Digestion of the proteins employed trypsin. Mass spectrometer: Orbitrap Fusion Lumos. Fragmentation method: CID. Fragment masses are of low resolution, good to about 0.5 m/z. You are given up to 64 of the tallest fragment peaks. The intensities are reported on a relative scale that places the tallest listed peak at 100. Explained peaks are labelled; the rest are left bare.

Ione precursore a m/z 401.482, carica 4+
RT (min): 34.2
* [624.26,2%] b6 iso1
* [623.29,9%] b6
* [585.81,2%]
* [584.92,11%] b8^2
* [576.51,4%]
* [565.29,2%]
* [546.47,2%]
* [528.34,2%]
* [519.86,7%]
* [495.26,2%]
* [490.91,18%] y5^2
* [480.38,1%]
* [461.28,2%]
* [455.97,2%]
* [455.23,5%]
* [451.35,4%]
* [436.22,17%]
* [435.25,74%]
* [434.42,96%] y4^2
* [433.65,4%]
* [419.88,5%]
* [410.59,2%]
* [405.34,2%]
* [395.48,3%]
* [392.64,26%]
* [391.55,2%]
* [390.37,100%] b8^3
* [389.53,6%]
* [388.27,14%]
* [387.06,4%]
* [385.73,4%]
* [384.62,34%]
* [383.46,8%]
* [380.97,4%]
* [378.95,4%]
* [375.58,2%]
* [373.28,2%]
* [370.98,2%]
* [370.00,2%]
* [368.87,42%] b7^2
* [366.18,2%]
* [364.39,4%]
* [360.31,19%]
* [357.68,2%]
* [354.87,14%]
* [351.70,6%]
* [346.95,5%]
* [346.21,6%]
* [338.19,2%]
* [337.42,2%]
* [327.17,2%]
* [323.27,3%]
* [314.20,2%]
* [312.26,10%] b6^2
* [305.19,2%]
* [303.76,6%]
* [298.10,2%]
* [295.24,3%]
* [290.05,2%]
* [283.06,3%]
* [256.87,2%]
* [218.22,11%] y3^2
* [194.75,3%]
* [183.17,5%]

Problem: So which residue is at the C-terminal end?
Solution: Arginine, i.e. R.

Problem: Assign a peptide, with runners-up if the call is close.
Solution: SHGVNQLK[TMTpro]PYR, 0.95

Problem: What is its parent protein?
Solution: Large ribosomal subunit protein eL15 (RpL15, O17445), residues 86 to 96.

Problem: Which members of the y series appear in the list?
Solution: y3, y4 and y5.